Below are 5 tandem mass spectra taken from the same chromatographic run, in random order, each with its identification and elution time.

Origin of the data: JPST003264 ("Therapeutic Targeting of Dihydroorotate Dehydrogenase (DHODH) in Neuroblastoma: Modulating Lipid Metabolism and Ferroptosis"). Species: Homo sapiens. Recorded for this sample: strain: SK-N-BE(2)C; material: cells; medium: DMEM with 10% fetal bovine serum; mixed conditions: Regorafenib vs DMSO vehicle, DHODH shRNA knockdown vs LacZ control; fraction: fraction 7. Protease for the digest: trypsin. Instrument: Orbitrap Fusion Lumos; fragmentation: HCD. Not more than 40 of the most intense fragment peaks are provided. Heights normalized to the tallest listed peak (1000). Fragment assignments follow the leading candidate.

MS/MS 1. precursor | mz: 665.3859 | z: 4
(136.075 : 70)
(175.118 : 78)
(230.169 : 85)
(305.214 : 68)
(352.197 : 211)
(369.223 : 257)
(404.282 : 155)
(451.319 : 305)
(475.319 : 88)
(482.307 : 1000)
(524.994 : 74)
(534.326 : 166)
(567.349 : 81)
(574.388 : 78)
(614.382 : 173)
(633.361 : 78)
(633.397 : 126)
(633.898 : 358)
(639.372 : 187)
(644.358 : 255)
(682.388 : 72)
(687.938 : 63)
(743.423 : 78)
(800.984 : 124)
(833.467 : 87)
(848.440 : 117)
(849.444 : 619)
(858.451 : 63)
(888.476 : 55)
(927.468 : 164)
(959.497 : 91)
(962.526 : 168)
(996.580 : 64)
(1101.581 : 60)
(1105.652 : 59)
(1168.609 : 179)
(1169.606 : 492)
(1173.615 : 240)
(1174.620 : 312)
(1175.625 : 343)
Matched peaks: {"136.075": "imm(Y)", "305.214": "cleaved tag", "451.319": "y_1", "534.326": "b_9+++", "567.349": "b_10+++", "614.382": "y_2", "639.372": "b_12+++", "682.388": "b_13+++", "687.938": "b_7++", "743.423": "y_3", "800.984": "b_9++", "858.451": "y_4", "959.497": "y_5", "1169.606": "y_7-H2O"}
Peptide: (+304.21)-RSPSK(+304.21)PLPEVTDEYK(+304.21)
Confidence: high
Retention time: 43.5 min

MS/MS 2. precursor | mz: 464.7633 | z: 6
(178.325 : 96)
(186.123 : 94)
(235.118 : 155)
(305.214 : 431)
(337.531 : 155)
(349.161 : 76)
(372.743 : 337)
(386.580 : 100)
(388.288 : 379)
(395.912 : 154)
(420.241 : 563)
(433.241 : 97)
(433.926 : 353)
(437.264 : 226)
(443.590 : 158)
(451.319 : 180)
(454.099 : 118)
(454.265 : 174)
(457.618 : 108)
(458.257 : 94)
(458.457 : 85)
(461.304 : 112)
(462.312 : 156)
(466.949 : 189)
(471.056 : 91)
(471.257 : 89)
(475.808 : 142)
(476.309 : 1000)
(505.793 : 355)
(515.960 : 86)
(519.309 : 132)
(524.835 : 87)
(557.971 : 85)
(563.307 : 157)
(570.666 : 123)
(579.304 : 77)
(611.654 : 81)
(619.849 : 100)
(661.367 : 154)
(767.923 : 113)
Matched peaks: {"235.118": "int(PH)", "305.214": "cleaved tag", "337.531": "y_5+++", "349.161": "int(PHN)", "372.743": "y_3++", "395.912": "b_5+++", "420.241": "b_1", "433.926": "b_6+++", "437.264": "y_4++", "451.319": "y_1", "454.099": "p-CH4SO^6", "454.265": "p-CH4SO^6 isotope", "466.949": "b_7+++", "476.309": "b_3++", "505.793": "y_5++", "515.960": "b_8+++", "519.309": "b_2", "524.835": "b_4++", "563.307": "y_6++", "579.304": "y_11+++", "611.654": "y_12+++", "619.849": "y_7++"}
Peptide: (+304.21)-DVK(+304.21)PHNVM(+15.99)IDHEHRK(+304.21)
Confidence: high
Retention time: 31.2 min

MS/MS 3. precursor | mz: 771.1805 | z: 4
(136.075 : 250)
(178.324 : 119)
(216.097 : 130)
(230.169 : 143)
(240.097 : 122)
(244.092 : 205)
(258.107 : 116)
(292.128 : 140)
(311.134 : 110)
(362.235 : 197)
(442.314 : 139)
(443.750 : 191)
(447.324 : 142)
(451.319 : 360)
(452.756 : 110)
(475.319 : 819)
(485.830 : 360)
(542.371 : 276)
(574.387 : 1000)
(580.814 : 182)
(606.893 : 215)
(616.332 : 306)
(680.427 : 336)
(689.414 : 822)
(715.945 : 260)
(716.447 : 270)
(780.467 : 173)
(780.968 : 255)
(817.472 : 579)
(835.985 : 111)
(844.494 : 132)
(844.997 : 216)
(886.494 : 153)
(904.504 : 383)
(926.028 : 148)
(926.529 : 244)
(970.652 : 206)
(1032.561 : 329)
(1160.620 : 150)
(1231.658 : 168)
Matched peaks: {"136.075": "imm(Y)", "216.097": "int(QS)", "240.097": "int(QE-H2O)", "244.092": "int(DQ)", "258.107": "int(QE)", "292.128": "int(YQ)", "362.235": "b_1", "442.314": "y_2++", "447.324": "a_2", "451.319": "y_1", "475.319": "b_2", "485.830": "y_3++", "542.371": "y_4++", "574.387": "b_3", "606.893": "y_5++", "680.427": "y_6++", "689.414": "b_4", "715.945": "y_7++", "716.447": "y_7++ isotope", "780.467": "y_8++", "780.968": "y_8++ isotope", "817.472": "b_5", "835.985": "y_9-NH3++", "844.494": "y_9++", "844.997": "y_9++ isotope", "886.494": "b_6-H2O", "904.504": "b_6", "926.028": "y_10++", "926.529": "y_10++ isotope", "970.652": "y_3", "1032.561": "b_7", "1160.620": "b_8", "1231.658": "b_9"}
Peptide: (+304.21)-GIVDQSQQAYQEAFEISK(+304.21)K(+304.21)
Confidence: high
Retention time: 59.3 min

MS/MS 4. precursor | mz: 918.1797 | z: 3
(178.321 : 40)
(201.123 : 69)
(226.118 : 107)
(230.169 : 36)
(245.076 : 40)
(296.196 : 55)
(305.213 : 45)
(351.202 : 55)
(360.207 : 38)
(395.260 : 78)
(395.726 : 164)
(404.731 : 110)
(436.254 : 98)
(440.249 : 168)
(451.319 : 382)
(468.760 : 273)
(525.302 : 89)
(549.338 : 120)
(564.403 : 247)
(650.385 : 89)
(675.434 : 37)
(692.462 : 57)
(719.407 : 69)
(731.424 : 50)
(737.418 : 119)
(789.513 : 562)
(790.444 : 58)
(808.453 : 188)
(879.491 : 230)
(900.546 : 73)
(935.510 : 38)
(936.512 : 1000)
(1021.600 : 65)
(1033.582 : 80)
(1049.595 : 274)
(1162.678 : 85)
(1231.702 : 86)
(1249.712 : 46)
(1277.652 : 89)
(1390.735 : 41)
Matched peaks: {"201.123": "int(IS)", "226.118": "int(PQ)", "245.076": "int(DE)", "305.213": "cleaved tag", "395.260": "y_4++", "436.254": "b_1", "451.319": "y_1", "549.338": "b_2", "564.403": "y_2", "650.385": "b_3", "675.434": "y_3-NH3", "692.462": "y_3", "719.407": "b_4-H2O", "737.418": "b_4", "789.513": "y_4", "790.444": "b_5-H2O", "808.453": "b_5", "879.491": "b_6", "900.546": "y_5-H2O", "936.512": "b_7", "1021.600": "a_8", "1033.582": "y_6", "1049.595": "b_8", "1162.678": "b_9", "1231.702": "b_10-H2O", "1249.712": "b_10", "1277.652": "y_8", "1390.735": "y_9"}
Peptide: (+304.21)-MITSAAGIISLLDEDEPQLK(+304.21)
Confidence: high
Retention time: 66.3 min

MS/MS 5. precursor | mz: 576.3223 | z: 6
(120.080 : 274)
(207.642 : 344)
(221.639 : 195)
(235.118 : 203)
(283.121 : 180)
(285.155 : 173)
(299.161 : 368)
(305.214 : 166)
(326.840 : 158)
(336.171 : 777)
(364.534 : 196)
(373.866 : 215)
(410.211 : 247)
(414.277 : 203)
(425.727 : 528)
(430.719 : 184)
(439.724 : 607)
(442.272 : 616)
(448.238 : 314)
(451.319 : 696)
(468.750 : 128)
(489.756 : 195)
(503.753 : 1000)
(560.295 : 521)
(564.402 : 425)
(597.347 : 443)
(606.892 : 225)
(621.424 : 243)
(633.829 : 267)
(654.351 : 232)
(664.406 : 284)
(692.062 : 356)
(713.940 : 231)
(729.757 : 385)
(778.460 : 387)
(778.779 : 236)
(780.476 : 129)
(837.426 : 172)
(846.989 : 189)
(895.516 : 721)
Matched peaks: {"120.080": "imm(F)", "221.639": "b_1++", "235.118": "int(PH)", "285.155": "int(IGN)", "305.214": "cleaved tag", "336.171": "b_6+++", "373.866": "b_7+++", "414.277": "a_1", "430.719": "b_5-H2O++", "439.724": "b_5++", "442.272": "b_1", "451.319": "y_1", "503.753": "b_6++", "560.295": "b_7++", "564.402": "y_2", "597.347": "y_10+++", "606.892": "y_5++", "633.829": "b_8++", "654.351": "b_3", "664.406": "y_6++", "692.062": "y_13+++", "713.940": "y_7++", "729.757": "y_14+++", "778.460": "y_8++", "778.779": "y_15+++", "780.476": "y_4", "846.989": "y_9++", "895.516": "y_10++"}
Peptide: (+304.21)-HPDSHQLFIGNLPHEVDK(+304.21)SELK(+304.21)
Confidence: high
Retention time: 49.0 min